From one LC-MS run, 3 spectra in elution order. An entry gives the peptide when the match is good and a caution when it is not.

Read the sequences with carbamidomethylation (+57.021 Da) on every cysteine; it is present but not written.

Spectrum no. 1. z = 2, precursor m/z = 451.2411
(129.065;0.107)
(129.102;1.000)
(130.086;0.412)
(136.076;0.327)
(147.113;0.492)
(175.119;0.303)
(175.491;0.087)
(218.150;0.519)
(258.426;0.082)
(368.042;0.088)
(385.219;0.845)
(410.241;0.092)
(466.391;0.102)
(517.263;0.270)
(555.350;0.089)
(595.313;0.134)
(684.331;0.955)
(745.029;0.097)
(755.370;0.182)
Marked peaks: 147.113 = y1 +K | 218.150 = y2 +A | 517.263 = y5 +PSD | 385.219 = b3 +RLD | 684.331 = b6 +PSD | 755.370 = b7 +A | 129.102 = y1-H2O | 130.086 = y1-NH3
Best candidate: RLDPSDAK
Conf.: leaning
Observed mass: 900.468 Da

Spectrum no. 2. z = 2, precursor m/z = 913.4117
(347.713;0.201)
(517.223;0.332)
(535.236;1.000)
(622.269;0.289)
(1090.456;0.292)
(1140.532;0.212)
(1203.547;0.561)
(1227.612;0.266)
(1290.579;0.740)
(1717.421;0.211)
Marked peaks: -
Best candidate: no peptide assigned
Observed mass: 1824.809 Da

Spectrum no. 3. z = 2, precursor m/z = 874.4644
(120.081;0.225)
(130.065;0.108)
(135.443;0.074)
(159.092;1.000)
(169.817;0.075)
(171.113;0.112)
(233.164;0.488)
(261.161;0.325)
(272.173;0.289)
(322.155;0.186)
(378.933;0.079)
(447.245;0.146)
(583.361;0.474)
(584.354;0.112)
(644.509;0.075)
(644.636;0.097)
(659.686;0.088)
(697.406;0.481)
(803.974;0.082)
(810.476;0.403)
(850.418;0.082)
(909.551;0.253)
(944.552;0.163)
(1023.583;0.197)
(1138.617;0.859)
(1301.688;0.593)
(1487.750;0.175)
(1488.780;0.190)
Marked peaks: 272.173 = y2 +PR | 583.361 = y5 +PTL | 697.406 = y6 +N | 810.476 = y7 +I | 909.551 = y8 +V | 1023.583 = y9 +N | 1138.617 = y10 +N[+0.9840] | 1301.688 = y11 +Y | 1487.750 = y12 +W | 261.161 = b2 +FI | 447.245 = b3 +W | 233.164 = a2 | 120.081 = imm F | 159.092 = imm W
Best candidate: FIWYN[+0.9840]NVINPTLPR
Conf.: fairly confident
Alternatives: FIWYNN[+0.9840]VINPTLPR - doubtful
Monoisotopic mass: 1746.9093 Da | Protein: Pancreatic triacylglycerol lipase (PNLIP, P16233) | Observed mass: 1746.914 Da | Order not fixed by the main ion series: F1-I2, P10-L12, P13-R14

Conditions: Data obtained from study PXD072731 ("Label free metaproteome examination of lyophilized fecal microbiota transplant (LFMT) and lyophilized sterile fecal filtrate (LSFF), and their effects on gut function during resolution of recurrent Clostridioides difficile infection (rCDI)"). Sample organism: Homo sapiens. The proteins were cleaved with trypsin. The peptide ions were fragmented by HCD; the mass spectrometer was Orbitrap Exploris 480.